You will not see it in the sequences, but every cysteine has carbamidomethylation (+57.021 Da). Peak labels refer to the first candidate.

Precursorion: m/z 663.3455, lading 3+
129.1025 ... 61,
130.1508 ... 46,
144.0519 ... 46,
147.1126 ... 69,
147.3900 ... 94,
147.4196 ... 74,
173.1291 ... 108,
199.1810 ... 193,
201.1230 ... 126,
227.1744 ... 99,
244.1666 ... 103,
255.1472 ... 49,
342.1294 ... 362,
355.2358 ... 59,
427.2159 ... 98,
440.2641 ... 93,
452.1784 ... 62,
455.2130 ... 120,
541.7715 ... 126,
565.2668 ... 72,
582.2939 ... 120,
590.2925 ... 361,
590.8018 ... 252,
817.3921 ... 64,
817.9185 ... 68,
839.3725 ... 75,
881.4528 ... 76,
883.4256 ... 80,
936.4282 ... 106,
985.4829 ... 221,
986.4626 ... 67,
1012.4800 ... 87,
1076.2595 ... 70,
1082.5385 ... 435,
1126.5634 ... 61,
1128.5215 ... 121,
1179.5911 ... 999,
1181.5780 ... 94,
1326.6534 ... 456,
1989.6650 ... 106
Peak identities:
y1-H2O	129.1025
y1	147.1126
a2	199.1810
b2	227.1744
y2	244.1666
int PED	342.1294
b3	355.2358
int PEDI	455.2130
y9++	541.7715
y10++	590.2925
y14++	817.3921
y8	985.4829
y9	1082.5385
y10	1179.5911
Putative peptide: LLQPEDIPPPEEKEEPK (90%)
Modifications: none | Error: -0.2 ppm | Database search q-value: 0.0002

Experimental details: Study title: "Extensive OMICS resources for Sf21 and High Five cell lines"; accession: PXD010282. Species listed for the study: Spodoptera frugiperda and Trichoplusia ni. The sample: strain: High Five; material: cells; extract: tryptic peptides, high pH reversed-phase prefractionated; method: MaxQuant Andromeda peak list, HCD FTMS. Enzymatic digestion was performed using trypsin. These are deconvoluted peaks, so an ion of higher charge, the precursor included, can appear at its 1+ m/z.